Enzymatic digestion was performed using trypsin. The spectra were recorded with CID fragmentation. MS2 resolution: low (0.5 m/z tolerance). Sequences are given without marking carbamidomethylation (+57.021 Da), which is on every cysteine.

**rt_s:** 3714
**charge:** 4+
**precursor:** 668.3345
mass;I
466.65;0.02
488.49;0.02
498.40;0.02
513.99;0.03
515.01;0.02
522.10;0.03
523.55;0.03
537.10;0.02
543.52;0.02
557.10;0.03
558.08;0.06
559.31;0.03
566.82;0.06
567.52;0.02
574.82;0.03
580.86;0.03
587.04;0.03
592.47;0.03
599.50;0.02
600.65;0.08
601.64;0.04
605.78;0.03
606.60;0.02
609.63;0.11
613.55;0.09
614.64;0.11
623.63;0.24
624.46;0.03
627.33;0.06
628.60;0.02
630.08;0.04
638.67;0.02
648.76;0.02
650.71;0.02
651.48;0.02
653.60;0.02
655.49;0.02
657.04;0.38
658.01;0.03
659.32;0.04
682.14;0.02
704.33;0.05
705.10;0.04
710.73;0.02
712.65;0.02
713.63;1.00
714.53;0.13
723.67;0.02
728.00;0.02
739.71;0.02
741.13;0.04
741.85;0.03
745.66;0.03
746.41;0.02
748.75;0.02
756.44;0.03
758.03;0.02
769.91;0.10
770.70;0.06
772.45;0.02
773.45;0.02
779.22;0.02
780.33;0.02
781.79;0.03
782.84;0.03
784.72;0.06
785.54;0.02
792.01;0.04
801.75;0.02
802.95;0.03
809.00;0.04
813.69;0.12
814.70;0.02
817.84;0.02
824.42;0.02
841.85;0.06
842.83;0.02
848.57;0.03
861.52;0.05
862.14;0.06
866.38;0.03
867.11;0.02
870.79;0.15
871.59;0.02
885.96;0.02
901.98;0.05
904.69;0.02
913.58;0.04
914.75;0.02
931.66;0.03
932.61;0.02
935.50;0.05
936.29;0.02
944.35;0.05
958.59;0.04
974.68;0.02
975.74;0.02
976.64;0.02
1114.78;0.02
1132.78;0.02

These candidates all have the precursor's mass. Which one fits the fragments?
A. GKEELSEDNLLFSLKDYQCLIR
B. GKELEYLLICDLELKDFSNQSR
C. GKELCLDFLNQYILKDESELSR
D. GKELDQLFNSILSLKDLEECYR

Result: D, GKELDQLFNSILSLKDLEECYR.

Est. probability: 99%
Peaks accounted for:
y9²⁺ 613.55
b11²⁺ 623.63
y4 627.33
y10²⁺ 657.04
y11²⁺ 713.63
y12²⁺ 769.91
y13²⁺ 813.69
y14²⁺ 870.79